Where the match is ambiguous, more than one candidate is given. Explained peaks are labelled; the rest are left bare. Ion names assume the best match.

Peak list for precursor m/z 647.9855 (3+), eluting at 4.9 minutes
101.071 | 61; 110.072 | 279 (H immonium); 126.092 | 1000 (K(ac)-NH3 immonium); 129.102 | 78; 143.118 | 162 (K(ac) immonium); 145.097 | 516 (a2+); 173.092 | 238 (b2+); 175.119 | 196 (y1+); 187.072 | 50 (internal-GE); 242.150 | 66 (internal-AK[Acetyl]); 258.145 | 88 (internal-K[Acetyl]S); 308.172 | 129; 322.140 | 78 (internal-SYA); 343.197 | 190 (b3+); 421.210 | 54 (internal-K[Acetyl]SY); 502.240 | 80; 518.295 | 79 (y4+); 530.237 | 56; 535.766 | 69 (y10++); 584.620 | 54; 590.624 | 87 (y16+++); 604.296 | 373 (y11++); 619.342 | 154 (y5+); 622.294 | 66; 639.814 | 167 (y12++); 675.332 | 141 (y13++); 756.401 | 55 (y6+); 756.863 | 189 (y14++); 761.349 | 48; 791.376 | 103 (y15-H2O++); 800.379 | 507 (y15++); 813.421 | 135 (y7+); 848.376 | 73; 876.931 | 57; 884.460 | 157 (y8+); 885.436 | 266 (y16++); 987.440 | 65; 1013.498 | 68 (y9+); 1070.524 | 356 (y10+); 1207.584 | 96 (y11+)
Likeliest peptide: TAK[Acetyl]SYAAHGEAGHTTLER
Assignment confidence: confident, 99%
Mods: acetylation on K3 | Chemical formula: C82H128N26O29 | Calculated monoisotopic mass: 1940.9341 Da | Explained intensity: 89% | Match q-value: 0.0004 | From protein: Peptidase (SCO5185, Q9FCK3) | Position in protein: 286-303 | Protein's organism: Streptomyces coelicolor | Observed mass: 1940.935 Da | Order not fixed by the main ion series: T1-A2, T15-E17

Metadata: The sample material stems from Streptomyces coelicolor. The study maps lysine acetylation and succinylation in Streptomyces coelicolor and tests how deleting the sirtuin-type deacylases CobB1 and CobB2 changes them. Wild type was profiled for the acetylome, and wild type, ∆SccobB1 and ∆SccobB2 were quantified in three biological replicates after antibody enrichment of acetylated or succinylated peptides. Proteolysis was carried out with trypsin. Precursors were fragmented using HCD; instrument: Q Exactive HF-X.